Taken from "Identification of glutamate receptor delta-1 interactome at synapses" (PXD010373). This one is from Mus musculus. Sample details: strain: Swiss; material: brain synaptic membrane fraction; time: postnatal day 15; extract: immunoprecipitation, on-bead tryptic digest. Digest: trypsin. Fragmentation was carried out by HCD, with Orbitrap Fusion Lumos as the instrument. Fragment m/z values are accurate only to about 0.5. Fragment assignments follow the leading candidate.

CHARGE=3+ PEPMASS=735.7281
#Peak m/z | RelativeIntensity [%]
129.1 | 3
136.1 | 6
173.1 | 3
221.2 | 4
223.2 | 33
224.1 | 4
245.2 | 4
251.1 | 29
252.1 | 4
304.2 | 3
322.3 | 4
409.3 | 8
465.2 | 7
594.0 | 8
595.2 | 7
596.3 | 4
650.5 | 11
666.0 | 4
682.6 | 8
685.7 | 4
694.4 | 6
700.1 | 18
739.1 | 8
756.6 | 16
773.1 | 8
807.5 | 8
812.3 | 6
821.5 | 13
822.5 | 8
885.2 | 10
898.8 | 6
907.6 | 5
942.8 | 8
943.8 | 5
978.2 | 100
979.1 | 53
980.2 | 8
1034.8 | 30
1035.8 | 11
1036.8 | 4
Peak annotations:
ion	m/z
y3+ +FSR	409.3
y6+ +VAD	694.4
y7+ +L	807.5
y15++	885.2
y16++ +D	942.8
y17++ +A	978.2
y18++ +I	1034.8
b2+ +HI	251.1
b3+ +A	322.3
b10++	594.0
b11++ +L	650.5
b12++ +V	700.1
b13++ +L	756.6
y2-NH3+	245.2
y12-H2O++	666.0
b3-H2O+	304.2
a2+	223.2
imm. Y	136.1
Proposed sequence: HIADTYRVETLVLVADFSR, probability 99%
Error: +1.6 ppm | Intensity explained: 63% | Backbone bonds with an ion: 9 of 18 | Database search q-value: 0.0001 | Protein: Inactive hydroxysteroid dehydrogenase-like protein 1 (Hsdl1, Q8BTX9) | Location: 110-128 | Species: Mus musculus | Order not shown by the fragments: T5-T10, V14-D16, F17-R19